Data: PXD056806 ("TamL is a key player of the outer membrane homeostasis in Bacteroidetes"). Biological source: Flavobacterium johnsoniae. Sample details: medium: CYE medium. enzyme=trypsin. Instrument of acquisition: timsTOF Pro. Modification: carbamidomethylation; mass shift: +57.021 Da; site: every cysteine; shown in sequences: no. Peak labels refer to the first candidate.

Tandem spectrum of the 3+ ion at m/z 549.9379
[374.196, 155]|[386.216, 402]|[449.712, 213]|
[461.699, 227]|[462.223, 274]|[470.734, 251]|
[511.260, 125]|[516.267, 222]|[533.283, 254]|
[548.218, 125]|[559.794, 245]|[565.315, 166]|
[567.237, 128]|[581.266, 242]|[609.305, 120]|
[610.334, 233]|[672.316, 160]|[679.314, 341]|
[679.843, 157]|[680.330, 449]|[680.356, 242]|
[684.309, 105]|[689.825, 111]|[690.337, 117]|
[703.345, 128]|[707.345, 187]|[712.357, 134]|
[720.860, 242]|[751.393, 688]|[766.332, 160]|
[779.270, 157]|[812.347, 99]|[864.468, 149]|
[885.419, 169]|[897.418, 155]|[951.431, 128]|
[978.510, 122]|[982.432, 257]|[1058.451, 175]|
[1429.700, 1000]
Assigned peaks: y3 (386.216); y4 (533.283); y5 (680.356); y6 (751.393); y7 (864.468); y8 (978.510); y11^2 (679.843); y12 (1429.700); b8 (897.418); b7-18 (766.332); b9-17 (951.431)
Candidate sequences:
1. AFANEHNLAFFNPR 0.99
Monoisotopic mass: 1646.7954 Da | Matched intensity: 38% | Backbone bonds with an ion: 8 of 13 | Order not shown by the fragments: A1-F2, N4-H6, N12-R14